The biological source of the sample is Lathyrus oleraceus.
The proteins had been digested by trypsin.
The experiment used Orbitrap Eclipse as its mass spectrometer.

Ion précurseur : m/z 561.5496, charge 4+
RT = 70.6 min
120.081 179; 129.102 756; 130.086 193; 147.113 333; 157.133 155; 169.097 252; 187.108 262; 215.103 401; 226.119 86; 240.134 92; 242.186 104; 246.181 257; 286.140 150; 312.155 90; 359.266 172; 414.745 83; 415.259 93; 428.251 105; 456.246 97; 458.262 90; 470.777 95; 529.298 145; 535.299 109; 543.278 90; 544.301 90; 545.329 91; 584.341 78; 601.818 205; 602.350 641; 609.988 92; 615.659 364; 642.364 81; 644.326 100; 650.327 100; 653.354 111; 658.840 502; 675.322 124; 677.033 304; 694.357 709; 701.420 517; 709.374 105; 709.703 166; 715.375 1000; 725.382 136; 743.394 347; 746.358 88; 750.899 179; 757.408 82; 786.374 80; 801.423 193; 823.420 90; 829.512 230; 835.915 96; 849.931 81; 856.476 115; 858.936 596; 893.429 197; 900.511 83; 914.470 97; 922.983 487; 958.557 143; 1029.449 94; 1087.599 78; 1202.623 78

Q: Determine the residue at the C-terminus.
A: K, that is, lysine.

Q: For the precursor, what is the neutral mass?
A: That works out to 2242.169 Da: (m/z − 1.00728) × 4.

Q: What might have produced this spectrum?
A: VDAIKDTLANDEEKVGADIVK
Probability: 0.99

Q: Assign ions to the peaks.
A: y(1)-18 at 129.102 | y(1)-17 at 130.086 | y(1) at 147.113 | a(2) at 187.108 | b(2) at 215.103 | int. IK at 242.186 | y(2) at 246.181 | b(3) at 286.140 | y(3) at 359.266 | y(8)^2+ at 415.259 | int. DAIK at 428.251 | int. IKDT at 458.262 | y(9)-18^2+ at 470.777 | y(10)-18^2+ at 535.299 | y(10)^2+ at 544.301 | y(5) at 545.329 | y(6)-18 at 584.341 | y(11)^2+ at 601.818 | y(6) at 602.350 | y(17)^3+ at 615.659 | y(12)-17^2+ at 650.327 | y(18)^3+ at 653.354 | y(12)^2+ at 658.840 | y(19)^3+ at 677.033 | y(13)^2+ at 694.357 | y(7) at 701.420 | y(20)^3+ at 715.375 | b(7)-18 at 725.382 | b(7) at 743.394 | y(14)^2+ at 750.899 | y(15)^2+ at 801.423 | y(8) at 829.512 | b(16)^2+ at 849.931 | b(8) at 856.476 | y(16)^2+ at 858.936 | y(17)-17^2+ at 914.470 | y(17)^2+ at 922.983 | y(9) at 958.557 | y(10) at 1087.599 | y(11) at 1202.623